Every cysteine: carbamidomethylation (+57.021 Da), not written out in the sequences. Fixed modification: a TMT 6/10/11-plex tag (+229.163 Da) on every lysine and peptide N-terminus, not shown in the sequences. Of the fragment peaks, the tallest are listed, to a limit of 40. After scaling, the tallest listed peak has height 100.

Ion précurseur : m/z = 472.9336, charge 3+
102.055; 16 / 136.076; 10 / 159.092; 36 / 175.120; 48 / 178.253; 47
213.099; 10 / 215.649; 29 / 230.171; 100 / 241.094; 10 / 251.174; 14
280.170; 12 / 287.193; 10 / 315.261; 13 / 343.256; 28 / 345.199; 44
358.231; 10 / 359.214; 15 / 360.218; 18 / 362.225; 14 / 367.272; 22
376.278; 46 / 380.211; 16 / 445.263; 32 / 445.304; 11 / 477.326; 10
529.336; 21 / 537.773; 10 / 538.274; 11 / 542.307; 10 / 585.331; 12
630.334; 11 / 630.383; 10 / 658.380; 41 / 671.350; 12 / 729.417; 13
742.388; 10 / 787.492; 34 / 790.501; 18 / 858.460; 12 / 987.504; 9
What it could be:
1. LWEAEEVRR - 99%
Chemical formula: C60[13C]4H102N17[15N]O18
Theoretical neutral mass: 1415.7724 Da
Mass error: +4.6 ppm
Share of listed intensity explained: 53%
Backbone bonds with an ion: 7 of 8
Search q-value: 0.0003
Observed mass: 1415.779 Da
Order taken from the database: V7-R8
Peaks accounted for:
mz,ion
175.12,y1
215.65,y3(2+)
280.17,y4(2+)
380.21,y6(2+)
537.77,y8(2+)
343.26,b1
529.34,b2
658.38,b3
729.42,b4
858.46,b5
987.50,b6
542.31,y4-NH3
671.35,y5-NH3
742.39,y6-NH3
315.26,a1
630.38,a3
102.06,imm E
159.09,imm W
230.17,cleaved tag
538.27,y8(2+) 13C

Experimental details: The specimen is from Desulfitobacterium hafniense DCB-2. Recorded for this sample: strain: DCB-2; material: cells; extract: OFF-Gel peptide fraction; fraction: 03. Cleavage enzyme: trypsin. The instrument was Orbitrap Fusion Lumos, and the fragmentation method was HCD.